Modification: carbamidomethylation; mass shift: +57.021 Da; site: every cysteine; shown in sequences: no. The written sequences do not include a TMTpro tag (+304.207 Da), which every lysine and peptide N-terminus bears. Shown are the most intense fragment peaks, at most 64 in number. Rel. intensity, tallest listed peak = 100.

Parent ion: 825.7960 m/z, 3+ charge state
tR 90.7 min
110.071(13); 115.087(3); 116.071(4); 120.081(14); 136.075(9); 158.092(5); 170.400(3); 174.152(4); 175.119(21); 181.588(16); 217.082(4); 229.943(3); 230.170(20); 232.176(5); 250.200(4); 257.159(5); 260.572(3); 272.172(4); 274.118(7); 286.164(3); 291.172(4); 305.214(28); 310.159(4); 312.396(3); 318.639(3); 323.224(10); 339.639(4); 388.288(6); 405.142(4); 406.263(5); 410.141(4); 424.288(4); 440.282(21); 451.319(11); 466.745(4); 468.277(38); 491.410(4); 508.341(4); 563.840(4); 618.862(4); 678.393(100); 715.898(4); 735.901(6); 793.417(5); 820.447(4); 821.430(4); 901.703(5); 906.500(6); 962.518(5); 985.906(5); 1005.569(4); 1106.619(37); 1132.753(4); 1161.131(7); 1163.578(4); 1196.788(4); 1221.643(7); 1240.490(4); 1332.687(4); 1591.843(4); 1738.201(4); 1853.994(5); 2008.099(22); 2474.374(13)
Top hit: YPEKQDTVIDGSFIVR [secure]
Modifications: only the fixed ones
Calculated monoisotopic mass: 2474.3666 Da
Matched intensity: 59%
Bond coverage: 9 of 15
Protein match: Inter-alpha-trypsin inhibitor heavy chain H4 (ITIH4, Q3T052)
Position in protein: 226-241
Species: Bos taurus
Observed mass: 2474.366 Da
Fragment matches: 175.119 y1 +R; 678.393 y6; 793.417 y7 +D; 906.500 y8 +I; 1005.569 y9 +V; 1106.619 y10 +T; 1221.643 y11 +D; 2008.099 y15; 468.277 b1 +Y; 563.840 b4++ +PEK; 735.901 b7++ +QDT; 158.092 y1-NH3; 257.159 y2-NH3; 1332.687 y12-NH3; 618.862 b5-H2O++; 962.518 b12-H2O++; 440.282 a1; 217.082 internal-DT; 120.081 F immonium; 136.075 Y immonium; 305.214 intact tag

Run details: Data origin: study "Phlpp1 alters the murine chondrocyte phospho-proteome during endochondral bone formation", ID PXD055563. The sample comes from Mus musculus. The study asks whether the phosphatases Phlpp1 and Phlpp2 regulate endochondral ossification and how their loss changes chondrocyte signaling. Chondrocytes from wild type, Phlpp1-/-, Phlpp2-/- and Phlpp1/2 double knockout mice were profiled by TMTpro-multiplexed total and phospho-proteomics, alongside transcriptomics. Conditions of this sample: material: chondrocytes; extract: total protein (unenriched); fraction: 06. Proteins were cut into peptides with trypsin. Instrument for these spectra: Orbitrap Fusion Lumos.